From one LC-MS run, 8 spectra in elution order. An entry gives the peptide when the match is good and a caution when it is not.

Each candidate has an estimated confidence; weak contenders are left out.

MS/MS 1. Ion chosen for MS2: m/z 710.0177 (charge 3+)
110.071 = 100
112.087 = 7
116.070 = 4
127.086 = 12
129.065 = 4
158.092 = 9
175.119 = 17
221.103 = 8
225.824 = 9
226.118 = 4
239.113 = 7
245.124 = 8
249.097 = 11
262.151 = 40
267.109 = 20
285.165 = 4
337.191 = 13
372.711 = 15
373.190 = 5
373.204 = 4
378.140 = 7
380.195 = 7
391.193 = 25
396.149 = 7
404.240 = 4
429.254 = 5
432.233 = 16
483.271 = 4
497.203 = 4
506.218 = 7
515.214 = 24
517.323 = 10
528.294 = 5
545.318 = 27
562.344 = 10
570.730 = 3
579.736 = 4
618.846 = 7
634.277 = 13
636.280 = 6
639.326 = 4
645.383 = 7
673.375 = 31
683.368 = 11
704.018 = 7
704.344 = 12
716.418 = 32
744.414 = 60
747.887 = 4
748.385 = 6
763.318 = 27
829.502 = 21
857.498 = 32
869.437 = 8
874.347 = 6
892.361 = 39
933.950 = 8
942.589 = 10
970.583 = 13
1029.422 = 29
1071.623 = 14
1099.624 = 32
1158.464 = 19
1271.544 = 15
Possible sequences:
- (cam)-RAFLQAILEHEEQDESR (confidence 0.75)
Peak labels:
- 110.071: Imm-H
- 112.087: Imm-R-NH3
- 158.092: y1-NH3
- 175.119: y1
- 239.113: EH-CO internal
- 245.124: y2-NH3
- 249.097: EH-H2O internal
- 262.151: y2
- 267.109: EH internal
- 285.165: b2
- 337.191: b5++
- 372.711: b6++
- 378.140: EHE-H2O internal
- 380.195: LEH internal
- 391.193: y3
- 396.149: EHE internal
- 404.240: a3
- 429.254: b7++
- 432.233: b3
- 506.218: y4
- 515.214: y8++
- 517.323: a4
- 528.294: b4-NH3
- 545.318: b4
- 570.730: y9-H2O++
- 579.736: y9++
- 618.846: b10++
- 634.277: y5
- 636.280: y10++
- 645.383: a5
- 673.375: b5
- 683.368: b11++
- 704.018: precursor-H2O+++
- 704.344: precursor-NH3+++
- 716.418: a6
- 744.414: b6
- 747.887: b12++
- 748.385: b12++ iso1
- 763.318: y6
- 829.502: a7
- 857.498: b7
- 869.437: b14++
- 874.347: y7-H2O
- 892.361: y7
- 933.950: b15++
- 942.589: a8
- 970.583: b8
- 1029.422: y8
- 1071.623: a9
- 1099.624: b9
- 1158.464: y9
- 1271.544: y10

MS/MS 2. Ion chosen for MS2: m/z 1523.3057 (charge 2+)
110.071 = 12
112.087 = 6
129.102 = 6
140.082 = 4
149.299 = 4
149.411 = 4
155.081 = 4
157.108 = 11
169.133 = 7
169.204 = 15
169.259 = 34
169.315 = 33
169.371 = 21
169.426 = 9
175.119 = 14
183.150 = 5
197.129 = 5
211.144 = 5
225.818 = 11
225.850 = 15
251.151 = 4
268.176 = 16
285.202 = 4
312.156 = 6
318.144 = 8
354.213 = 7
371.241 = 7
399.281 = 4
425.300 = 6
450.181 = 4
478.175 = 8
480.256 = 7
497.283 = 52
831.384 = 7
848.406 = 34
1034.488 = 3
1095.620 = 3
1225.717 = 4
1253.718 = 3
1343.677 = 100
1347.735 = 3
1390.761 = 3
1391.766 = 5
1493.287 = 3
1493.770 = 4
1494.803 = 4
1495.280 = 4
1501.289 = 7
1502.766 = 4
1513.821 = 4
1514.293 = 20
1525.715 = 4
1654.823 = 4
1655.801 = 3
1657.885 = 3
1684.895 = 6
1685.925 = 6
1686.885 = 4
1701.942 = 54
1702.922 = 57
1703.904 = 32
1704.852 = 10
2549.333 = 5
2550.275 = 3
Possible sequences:
- RKPDGTTTLGLLHPVDPIVGEPGYC(cam)PVR at M+1 (confidence 0.90)
Monoisotopic mass: 3043.5913 Da
Backbone bonds with an ion: 8 of 27
Peak labels:
- 110.071: Imm-H
- 112.087: Imm-R-NH3
- 155.081: PG internal
- 157.108: y1-H2O
- 169.133: PV-CO internal
- 175.119: y1
- 183.150: PI-CO internal
- 197.129: PV internal
- 211.144: PI internal
- 251.151: LH internal
- 268.176: b2-NH3
- 285.202: b2
- 312.156: PVD internal
- 318.144: PGY internal
- 354.213: y3-NH3
- 371.241: y3
- 478.175: PGYC(cam) internal
- 480.256: b4-NH3
- 497.283: b4
- 831.384: y7-NH3
- 848.406: y7
- 1225.717: a12
- 1253.718: b12
- 1343.677: y12
- 1390.761: b13
- 1391.766: b13 iso1
- 1514.293: precursor-NH3++
- 1654.823: y15
- 1684.895: b16-NH3
- 1701.942: b16

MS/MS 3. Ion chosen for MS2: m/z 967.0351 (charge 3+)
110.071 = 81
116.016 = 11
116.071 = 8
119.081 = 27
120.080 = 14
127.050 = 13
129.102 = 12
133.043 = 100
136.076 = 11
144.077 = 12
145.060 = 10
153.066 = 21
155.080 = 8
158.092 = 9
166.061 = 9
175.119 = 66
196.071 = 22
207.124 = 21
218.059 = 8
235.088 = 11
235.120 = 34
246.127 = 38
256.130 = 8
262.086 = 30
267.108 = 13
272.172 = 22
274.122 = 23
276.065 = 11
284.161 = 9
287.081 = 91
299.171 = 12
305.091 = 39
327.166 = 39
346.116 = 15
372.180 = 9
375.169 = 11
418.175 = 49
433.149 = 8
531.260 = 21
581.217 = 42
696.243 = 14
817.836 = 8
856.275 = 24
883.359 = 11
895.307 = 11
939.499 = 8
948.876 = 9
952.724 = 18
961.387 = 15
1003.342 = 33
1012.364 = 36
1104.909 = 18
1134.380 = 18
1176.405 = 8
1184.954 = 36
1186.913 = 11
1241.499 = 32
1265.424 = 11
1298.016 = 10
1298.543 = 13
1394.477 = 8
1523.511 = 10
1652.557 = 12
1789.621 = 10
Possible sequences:
- (carb)-TC(cam)IIC(cam)GQPHHEEEMMFC(cam)DMC(cam)DR (confidence 0.90)
Monoisotopic mass: 2898.0781 Da
Mass error: +1.9 ppm
Backbone bonds with an ion: 17 of 21
Peak labels:
- 110.071: Imm-H
- 120.080: Imm-F
- 133.043: Imm-C(cam)
- 145.060: b1
- 158.092: y1-NH3
- 175.119: y1
- 207.124: PH-CO internal
- 218.059: C(cam)G internal
- 235.120: PH internal
- 246.127: C(cam)I-CO internal
- 267.108: HE internal
- 274.122: C(cam)I internal
- 276.065: C(cam)D internal
- 287.081: b2-H2O
- 305.091: b2
- 346.116: C(cam)GQ internal
- 372.180: PHH internal
- 418.175: b3
- 433.149: y3-NH3
- 531.260: b4
- 581.217: y4
- 696.243: y5
- 817.836: b13++
- 856.275: y6
- 883.359: b14++
- 895.307: y13++
- 948.876: b15++
- 1003.342: y7
- 1012.364: y15++
- 1104.909: y17++
- 1134.380: y8
- 1176.405: y18-NH3++
- 1265.424: y9
- 1394.477: y10
- 1523.511: y11
- 1652.557: y12
- 1789.621: y13

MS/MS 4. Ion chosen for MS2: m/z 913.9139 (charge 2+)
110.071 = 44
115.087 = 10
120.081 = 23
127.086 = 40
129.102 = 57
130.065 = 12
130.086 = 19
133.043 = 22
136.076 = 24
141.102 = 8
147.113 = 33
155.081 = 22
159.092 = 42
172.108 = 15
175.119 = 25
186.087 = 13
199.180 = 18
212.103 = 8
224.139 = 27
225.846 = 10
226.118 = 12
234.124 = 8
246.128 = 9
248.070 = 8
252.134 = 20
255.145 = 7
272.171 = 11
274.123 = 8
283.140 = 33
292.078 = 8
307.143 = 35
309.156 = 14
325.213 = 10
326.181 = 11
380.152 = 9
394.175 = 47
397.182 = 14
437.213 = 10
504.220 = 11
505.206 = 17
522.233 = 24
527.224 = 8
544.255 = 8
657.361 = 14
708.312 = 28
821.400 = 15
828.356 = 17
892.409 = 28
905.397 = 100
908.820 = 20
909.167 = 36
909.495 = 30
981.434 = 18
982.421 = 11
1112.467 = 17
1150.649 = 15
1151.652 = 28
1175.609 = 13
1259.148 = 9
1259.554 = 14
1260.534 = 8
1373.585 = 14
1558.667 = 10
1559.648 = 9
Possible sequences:
- (carb)-KPGQNFMC(cam)LWQSC(cam)K (confidence 0.45)
- K(carb)PGQNFMC(cam)LWQSC(cam)K (confidence 0.40)
Too few site-determining ions to place the modification firmly.
Peak labels, taking the likeliest candidate:
- 120.081: Imm-F
- 127.086: PG-CO internal
- 129.102: y1-H2O
- 130.086: y1-NH3
- 133.043: Imm-C(cam)
- 147.113: y1
- 155.081: PG internal
- 159.092: Imm-W
- 172.108: b1
- 186.087: GQ internal
- 246.128: C(cam)L-CO internal
- 248.070: SC(cam) internal
- 252.134: b2-NH3
- 274.123: C(cam)L internal
- 283.140: PGQ internal
- 292.078: MC(cam) internal
- 307.143: y2
- 309.156: b3-NH3
- 326.181: b3
- 394.175: y3
- 397.182: PGQN internal
- 437.213: b4-NH3
- 504.220: y4-H2O
- 505.206: y4-NH3
- 522.233: y4
- 708.312: y5
- 821.400: y6
- 828.356: y13++
- 905.397: precursor-NH3++
- 981.434: y7
- 1112.467: y8
- 1373.585: y10
- 1558.667: y12

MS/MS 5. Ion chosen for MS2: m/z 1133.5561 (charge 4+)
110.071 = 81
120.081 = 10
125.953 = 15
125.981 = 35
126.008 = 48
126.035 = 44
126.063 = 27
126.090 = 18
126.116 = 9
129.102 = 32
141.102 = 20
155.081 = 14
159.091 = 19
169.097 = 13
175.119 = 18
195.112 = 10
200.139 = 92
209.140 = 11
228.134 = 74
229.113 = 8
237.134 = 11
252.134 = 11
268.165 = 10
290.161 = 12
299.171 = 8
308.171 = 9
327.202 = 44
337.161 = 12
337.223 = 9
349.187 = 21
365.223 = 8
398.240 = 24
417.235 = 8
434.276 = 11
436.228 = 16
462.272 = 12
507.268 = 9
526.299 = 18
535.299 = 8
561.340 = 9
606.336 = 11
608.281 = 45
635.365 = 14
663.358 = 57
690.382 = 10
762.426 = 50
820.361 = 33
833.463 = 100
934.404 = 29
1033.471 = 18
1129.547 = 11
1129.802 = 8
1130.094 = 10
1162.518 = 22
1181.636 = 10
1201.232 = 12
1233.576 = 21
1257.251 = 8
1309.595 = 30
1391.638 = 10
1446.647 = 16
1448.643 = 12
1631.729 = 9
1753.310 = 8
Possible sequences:
- (cam)-AVVAQHVAPPPGIVEIDSEKFAC(cam)QWLNAHFEVNPDC(cam)SVSR (confidence 0.40)
Peak labels:
- 110.071: Imm-H
- 120.081: Imm-F
- 141.102: AP-CO internal
- 155.081: PG internal
- 159.091: Imm-W
- 169.097: AP internal
- 175.119: y1
- 195.112: PP internal
- 200.139: a2
- 209.140: HV-CO internal
- 228.134: b2
- 237.134: HV internal
- 252.134: PPG internal
- 268.165: VAP internal
- 299.171: VAQ internal
- 308.171: HVA internal
- 327.202: b3
- 337.161: AQH internal
- 349.187: PPPG internal
- 398.240: b4
- 417.235: b8++
- 436.228: VAQH internal
- 462.272: PPPGI internal
- 526.299: b5
- 561.340: PPPGIV internal
- 608.281: y5
- 635.365: a6
- 663.358: b6
- 762.426: b7
- 820.361: y7
- 833.463: b8
- 934.404: y8
- 1033.471: y9
- 1162.518: y10
- 1181.636: b12
- 1201.232: y31+++
- 1233.576: y32+++
- 1257.251: y33+++
- 1309.595: y11
- 1446.647: y12
- 1448.643: y24++
- 1631.729: y14

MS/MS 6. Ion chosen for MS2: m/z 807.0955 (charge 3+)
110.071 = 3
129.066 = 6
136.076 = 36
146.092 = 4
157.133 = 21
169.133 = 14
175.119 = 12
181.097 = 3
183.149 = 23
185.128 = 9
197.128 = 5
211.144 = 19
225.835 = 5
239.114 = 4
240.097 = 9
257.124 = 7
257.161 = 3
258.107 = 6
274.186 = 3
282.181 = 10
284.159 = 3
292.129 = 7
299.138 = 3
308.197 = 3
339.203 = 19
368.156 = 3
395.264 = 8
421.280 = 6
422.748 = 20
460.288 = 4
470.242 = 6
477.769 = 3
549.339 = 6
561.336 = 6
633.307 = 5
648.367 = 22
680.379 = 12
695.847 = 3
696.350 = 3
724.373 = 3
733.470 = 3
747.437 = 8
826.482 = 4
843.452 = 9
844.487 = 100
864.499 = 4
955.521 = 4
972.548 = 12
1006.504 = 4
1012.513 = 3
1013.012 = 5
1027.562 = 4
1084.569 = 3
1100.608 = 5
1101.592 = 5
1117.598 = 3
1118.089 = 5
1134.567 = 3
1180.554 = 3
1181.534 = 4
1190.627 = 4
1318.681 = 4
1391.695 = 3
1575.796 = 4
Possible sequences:
- AIPLPIQMYYQQ(deam)QPVSTSVVR (confidence 0.75)
- AIPLPIQMYYQQQPVSTSVVR at M+1 (confidence 0.15)
The extra dalton could be deamidation or an isotope peak.
Peak labels, taking the likeliest candidate:
- 136.076: Imm-Y
- 157.133: a2
- 169.133: PV-CO internal
- 175.119: y1
- 183.149: IP-CO internal
- 185.128: b2
- 197.128: PV internal
- 211.144: IP internal
- 257.161: y2-NH3
- 258.107: QQ(deam) internal
- 274.186: y2
- 282.181: b3
- 284.159: PVS internal
- 292.129: YQ internal
- 308.197: PLP internal
- 339.203: PIQ internal
- 395.264: b4
- 421.280: IPLP internal
- 422.748: y8++
- 460.288: y4
- 470.242: PIQM internal
- 477.769: y9-H2O++
- 549.339: PLPIQ internal
- 561.336: y5
- 633.307: PIQMY internal
- 648.367: y6
- 680.379: PLPIQM internal
- 747.437: y7
- 826.482: y8-H2O
- 844.487: y8
- 864.499: b8
- 955.521: y9-NH3
- 972.548: y9
- 1013.012: y17++
- 1027.562: b9
- 1084.569: y10-NH3
- 1101.592: y10
- 1118.089: y19++
- 1190.627: b10
- 1318.681: b11
- 1575.796: b13

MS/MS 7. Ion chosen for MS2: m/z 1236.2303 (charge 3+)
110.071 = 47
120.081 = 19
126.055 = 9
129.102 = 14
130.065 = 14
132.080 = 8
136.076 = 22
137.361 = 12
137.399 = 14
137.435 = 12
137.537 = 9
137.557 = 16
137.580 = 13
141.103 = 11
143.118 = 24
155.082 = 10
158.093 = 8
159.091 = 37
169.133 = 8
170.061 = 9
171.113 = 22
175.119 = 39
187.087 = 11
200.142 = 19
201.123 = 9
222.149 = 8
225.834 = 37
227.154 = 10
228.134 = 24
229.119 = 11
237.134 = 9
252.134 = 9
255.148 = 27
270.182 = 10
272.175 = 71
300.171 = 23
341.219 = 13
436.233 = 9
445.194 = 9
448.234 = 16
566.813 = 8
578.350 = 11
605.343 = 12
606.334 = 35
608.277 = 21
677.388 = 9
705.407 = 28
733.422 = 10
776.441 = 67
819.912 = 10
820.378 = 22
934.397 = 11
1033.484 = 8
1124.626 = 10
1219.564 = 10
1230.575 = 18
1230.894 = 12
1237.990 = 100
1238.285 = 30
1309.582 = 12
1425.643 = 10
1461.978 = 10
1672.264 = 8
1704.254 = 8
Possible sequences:
- WILDTDIFNEWM(ox)NEEDYEVDENRKPVSFR at M+1 (confidence 0.50)
Peak labels:
- 120.081: Imm-F
- 136.076: Imm-Y
- 158.093: y1-NH3
- 159.091: Imm-W
- 175.119: y1
- 272.175: a2
- 300.171: b2
- 445.194: LDTD internal
- 566.813: y9++
- 605.343: y5
- 733.422: y6
- 819.912: y13++
- 1230.575: b10-NH3

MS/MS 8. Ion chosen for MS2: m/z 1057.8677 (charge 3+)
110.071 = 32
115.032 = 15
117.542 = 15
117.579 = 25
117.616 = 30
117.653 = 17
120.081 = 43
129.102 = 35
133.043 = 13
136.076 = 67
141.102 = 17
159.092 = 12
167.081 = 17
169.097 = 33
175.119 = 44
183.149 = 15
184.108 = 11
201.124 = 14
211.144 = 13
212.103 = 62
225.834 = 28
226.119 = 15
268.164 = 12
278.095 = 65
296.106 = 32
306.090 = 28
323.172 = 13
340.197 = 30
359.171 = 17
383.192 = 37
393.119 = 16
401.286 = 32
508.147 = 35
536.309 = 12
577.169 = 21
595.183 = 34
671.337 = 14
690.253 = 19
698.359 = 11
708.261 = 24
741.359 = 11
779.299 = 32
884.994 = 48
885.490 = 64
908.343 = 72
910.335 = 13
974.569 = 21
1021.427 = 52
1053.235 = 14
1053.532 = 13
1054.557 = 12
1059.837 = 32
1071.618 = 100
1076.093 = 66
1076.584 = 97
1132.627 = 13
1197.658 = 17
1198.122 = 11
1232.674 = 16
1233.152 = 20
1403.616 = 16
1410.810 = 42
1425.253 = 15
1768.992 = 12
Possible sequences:
- C(cam)YSD(-h2o)SLAEIPAVDPNFPNKPPLTFDIIR (confidence 0.15)
- C(cam)YS(-h2o)DSLAEIPAVDPNFPNKPPLTFDIIR (confidence 0.10)
- C(cam)YSDS(-h2o)LAEIPAVDPNFPNKPPLTFDIIR (confidence 0.10)
Too few site-determining ions to place the modification firmly.
Peak labels, taking the likeliest candidate:
- 120.081: Imm-F
- 133.043: a1
- 136.076: Imm-Y
- 141.102: PA-CO internal
- 169.097: PA internal
- 175.119: y1
- 183.149: IP-CO internal
- 184.108: PN-CO internal
- 201.124: SL internal
- 211.144: IP internal
- 212.103: PN internal
- 268.164: PAV internal
- 296.106: a2
- 306.090: b2-H2O
- 340.197: PNK internal
- 359.171: PNF internal
- 383.192: PAVD internal
- 393.119: b3-H2O
- 401.286: y3
- 508.147: b4
- 536.309: y9++
- 577.169: b5-H2O
- 595.183: b5
- 671.337: PPLTFD internal
- 690.253: b6-H2O
- 698.359: PNFPNK internal
- 708.261: b6
- 779.299: b7
- 884.994: y15++
- 885.490: y15++ iso1
- 908.343: b8
- 974.569: y8
- 1021.427: b9
- 1071.618: y9
- 1076.093: y19++
- 1132.627: y20++
- 1232.674: y22++
- 1403.616: b13
- 1410.810: y12
- 1768.992: y15

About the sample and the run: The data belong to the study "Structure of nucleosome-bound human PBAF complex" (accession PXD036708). The origin of the sample is Homo sapiens. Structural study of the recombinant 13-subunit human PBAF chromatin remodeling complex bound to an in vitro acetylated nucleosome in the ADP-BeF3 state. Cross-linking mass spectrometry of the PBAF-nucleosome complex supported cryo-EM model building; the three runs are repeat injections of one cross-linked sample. PBAF (expressed in Expi293F cells) mixed 1:1 with acetylated nucleosome plus ADP-BeF3, cross-linked with DSS, acetone precipitated, reduced, alkylated, trypsin digested, C18 desalted; EASY-nLC, Q Exactive DDA, pLink2 analysis. Conditions of this sample: strain: Expi293F; material: purified recombinant PBAF complex bound to acetylated nucleosome; treatment: DSS cross-linking with ADP-BeF3. Proteins were subjected to digestion with trypsin. Note that the data were acquired on Q Exactive with HCD fragmentation.